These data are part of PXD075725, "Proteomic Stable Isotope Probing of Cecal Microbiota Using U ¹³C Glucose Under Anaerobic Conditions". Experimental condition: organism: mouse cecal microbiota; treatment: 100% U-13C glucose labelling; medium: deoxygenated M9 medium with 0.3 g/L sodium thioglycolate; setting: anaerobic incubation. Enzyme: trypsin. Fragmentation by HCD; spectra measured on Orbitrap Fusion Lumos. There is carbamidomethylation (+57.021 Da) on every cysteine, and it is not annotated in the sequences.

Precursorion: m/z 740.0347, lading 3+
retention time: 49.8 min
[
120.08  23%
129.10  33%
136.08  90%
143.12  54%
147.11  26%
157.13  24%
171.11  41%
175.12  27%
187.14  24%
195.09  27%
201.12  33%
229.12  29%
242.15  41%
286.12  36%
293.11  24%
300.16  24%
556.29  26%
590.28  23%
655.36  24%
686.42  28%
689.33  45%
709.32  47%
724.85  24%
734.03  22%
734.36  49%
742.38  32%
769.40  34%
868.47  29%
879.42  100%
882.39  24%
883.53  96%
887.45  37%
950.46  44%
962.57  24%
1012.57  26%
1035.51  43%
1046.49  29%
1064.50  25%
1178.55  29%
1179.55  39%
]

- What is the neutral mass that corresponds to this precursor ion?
  Subtract 1.00728 from the m/z and multiply the result by 3: 2217.082 Da.

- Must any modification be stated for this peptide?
  No, none to report.

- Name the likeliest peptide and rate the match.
  GHYVVVNVTANNAGIEEFER
Assignment confidence: secure, 99%
Next best: -

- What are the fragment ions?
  {"imm. F": 120.08, "imm. Y": 136.08, "int. GI-28": 143.12, "int. GI": 171.11, "y1": 175.12, "b2": 195.09, "int. VT": 201.12, "int. AGI": 242.15, "int. GIE": 300.16, "b5": 556.29, "b6": 655.36, "y5": 709.32, "parent-18(3+)": 734.03, "parent-17(3+)": 734.36, "b7": 769.40, "b8": 868.47, "y7": 879.42, "y8": 950.46, "y9-18": 1046.49, "y9": 1064.50, "y10": 1178.55, "y10 iso1": 1179.55}

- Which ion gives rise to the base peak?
  That's y7 at m/z 879.42, in other words the last 7 residues (GIEEFER), charge 1+.